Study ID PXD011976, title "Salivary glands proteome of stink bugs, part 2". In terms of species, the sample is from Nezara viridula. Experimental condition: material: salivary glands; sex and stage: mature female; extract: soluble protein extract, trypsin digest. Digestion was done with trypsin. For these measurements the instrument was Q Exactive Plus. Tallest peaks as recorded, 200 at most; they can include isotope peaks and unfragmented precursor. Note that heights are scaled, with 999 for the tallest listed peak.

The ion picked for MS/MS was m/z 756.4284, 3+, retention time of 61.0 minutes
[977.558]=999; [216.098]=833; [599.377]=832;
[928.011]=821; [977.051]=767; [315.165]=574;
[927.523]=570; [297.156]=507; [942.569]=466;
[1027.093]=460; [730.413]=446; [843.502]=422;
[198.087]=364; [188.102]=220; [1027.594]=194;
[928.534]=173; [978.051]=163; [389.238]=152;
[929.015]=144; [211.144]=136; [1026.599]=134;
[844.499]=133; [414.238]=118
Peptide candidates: {"NTVVGQLEAKADVVLMPLLEK": "90%"}
Modified residues: none; Chemical formula: C101H175N25O31S; Calculated mass: 2266.2607 Da; Backbone bonds with an ion: 8 of 20; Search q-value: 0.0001; Protein match: Neuropeptide (NEZAVI_LOCUS15863, A0A9P0HVU8); Residues: 243-263; Stretches of unproven order: N1-T2, G5-V13, P17-L18, L19-K21
Peak assignments: y18²⁺ iso1 at 977.558, b2 at 216.098, y5 at 599.377, y18²⁺ at 977.051, b3 at 315.165, y17²⁺ at 927.523, b3-H2O at 297.156, y8 at 942.569, y6 at 730.413, y7 at 843.502, b2-H2O at 198.087, a2 at 188.102, y18²⁺ iso2 at 978.051, y3 at 389.238, int PL at 211.144, y19²⁺ at 1026.599, y7 iso1 at 844.499, b4 at 414.238